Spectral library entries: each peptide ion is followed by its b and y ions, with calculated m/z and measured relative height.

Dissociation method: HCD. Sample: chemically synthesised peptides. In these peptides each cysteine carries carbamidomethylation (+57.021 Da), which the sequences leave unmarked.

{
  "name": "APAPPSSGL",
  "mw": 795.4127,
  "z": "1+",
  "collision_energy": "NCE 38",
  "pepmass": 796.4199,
  "mzs": [132.102,169.097,189.123,240.134,276.155,337.187,363.187,460.240,521.272,557.293,628.330],
  "intensities": [1.0,17.0,4.0,4.0,4.0,5.0,4.0,34.0,2.0,100.0,1.0],
  "label": ["y1","b2","y2","b3","y3","b4","y4","y5","b6","y6","y7"]
}

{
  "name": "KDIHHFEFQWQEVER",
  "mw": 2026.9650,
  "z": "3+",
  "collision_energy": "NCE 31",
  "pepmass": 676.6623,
  "mzs": [175.119,244.129,304.162,316.169,330.669,357.213,389.703,403.230,423.709,454.225,487.738,494.272,527.759,532.273,591.788,631.331,660.331,684.828,699.328,748.857,767.857,778.399,813.378,836.387,846.410,892.929,907.442,927.434,950.442,974.469,1054.510,1121.537,1182.569,1250.580,1368.648,1397.648,1534.707],
  "intensities": [25.0,8.0,12.0,9.0,2.0,6.0,14.0,24.0,7.0,39.0,1.0,29.0,33.0,62.0,46.0,24.0,91.0,16.0,1.0,8.0,22.0,10.0,4.0,9.0,100.0,5.0,16.0,1.0,14.0,21.0,16.0,20.0,17.0,13.0,3.0,11.0,3.0],
  "label": ["y1","b2","y2","b5(2+)","y5(2+)","b3","b6(2+)","y3","y6(2+)","b7(2+)","y7(2+)","b4","b8(2+)","y4","b9(2+)","b5","y5","b10(2+)","y10(2+)","b11(2+)","y11(2+)","b6","b12(2+)","y12(2+)","y6","y13(2+)","b7","b14(2+)","y14(2+)","y7","b8","y8","b9","y9","b10","y10","y11"]
}

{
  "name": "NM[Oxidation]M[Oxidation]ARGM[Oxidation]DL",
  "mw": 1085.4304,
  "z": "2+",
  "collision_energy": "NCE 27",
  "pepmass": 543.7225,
  "mzs": [132.102,247.129,262.086,347.144,394.164,409.121,420.662,451.186,478.175,480.158,486.701,607.287,636.259,678.324,693.281,825.359,840.316,955.343,972.395],
  "intensities": [11.0,43.0,69.0,4.0,5.0,11.0,27.0,6.0,66.0,6.0,45.0,30.0,18.0,70.0,5.0,100.0,14.0,8.0,5.0],
  "label": ["y1","y2","b2","b6(2+)","y3","b3","b7(2+)","y4","b8(2+)","b4","y8(2+)","y5","b5","y6","b6","y7","b7","b8","y8"]
}

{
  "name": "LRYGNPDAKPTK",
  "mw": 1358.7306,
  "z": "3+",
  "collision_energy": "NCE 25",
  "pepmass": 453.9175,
  "mzs": [147.113,237.158,248.160,270.192,272.676,302.664,345.213,351.190,378.716,408.704,444.222,473.308,490.277,544.345,545.780,556.796,604.320,607.320,623.831,659.372,756.425,816.400,887.437,1015.532],
  "intensities": [12.0,1.0,4.0,5.0,43.0,9.0,57.0,7.0,100.0,12.0,6.0,9.0,10.0,33.0,2.0,2.0,99.0,10.0,5.0,15.0,9.0,23.0,6.0,1.0],
  "label": ["y1","y4(2+)","y2","b2","y5(2+)","b5(2+)","y3","b6(2+)","y7(2+)","b7(2+)","b8(2+)","y4","b4","y5","y10(2+)","b10(2+)","b5","b11(2+)","y11(2+)","y6","y7","b7","b8","b9"]
}